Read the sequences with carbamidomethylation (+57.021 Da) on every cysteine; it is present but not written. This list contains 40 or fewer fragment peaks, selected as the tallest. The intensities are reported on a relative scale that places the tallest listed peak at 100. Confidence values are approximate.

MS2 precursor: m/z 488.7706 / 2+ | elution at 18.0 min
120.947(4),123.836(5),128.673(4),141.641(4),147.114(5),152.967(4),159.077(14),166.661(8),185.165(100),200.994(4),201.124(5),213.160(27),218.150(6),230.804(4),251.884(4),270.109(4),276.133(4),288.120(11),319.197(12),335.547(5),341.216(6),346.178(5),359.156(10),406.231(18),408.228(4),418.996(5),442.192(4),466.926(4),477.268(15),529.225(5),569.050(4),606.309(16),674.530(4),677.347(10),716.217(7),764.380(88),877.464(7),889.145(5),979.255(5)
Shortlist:
1) VLSAEASTAK (high, 99%)
PTMs: none
Formula: C41H73N11O16
Theoretical neutral mass: 975.5237 Da
Error: +3.0 ppm
Share of listed intensity explained: 77%
From protein: Tenascin (TNC, P24821)
Position in protein: 1428-1437
Neutral mass: 975.527 Da
Assignments:
147.114  y1
159.077  internal-SA
185.165  a2
201.124  y2-NH3
213.160  b2
218.150  y2
270.109  internal-SAE-H2O
288.120  internal-SAE
319.197  y3
359.156  internal-SAEA
406.231  y4
477.268  y5
606.309  y6
677.347  y7
764.380  y8
877.464  y9

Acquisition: The sample was sourced from Homo sapiens. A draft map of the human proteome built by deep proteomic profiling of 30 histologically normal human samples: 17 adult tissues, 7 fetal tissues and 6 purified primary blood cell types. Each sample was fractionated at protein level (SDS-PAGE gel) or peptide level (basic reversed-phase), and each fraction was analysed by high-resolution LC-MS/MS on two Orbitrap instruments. Sample details: clinical group: histologically normal; time: adult; material: lung; extract: basic reversed-phase peptide fractionation; method: basic reversed-phase fractionation, LTQ Orbitrap Velos; fraction: 16. Peptide fragmentation: HCD.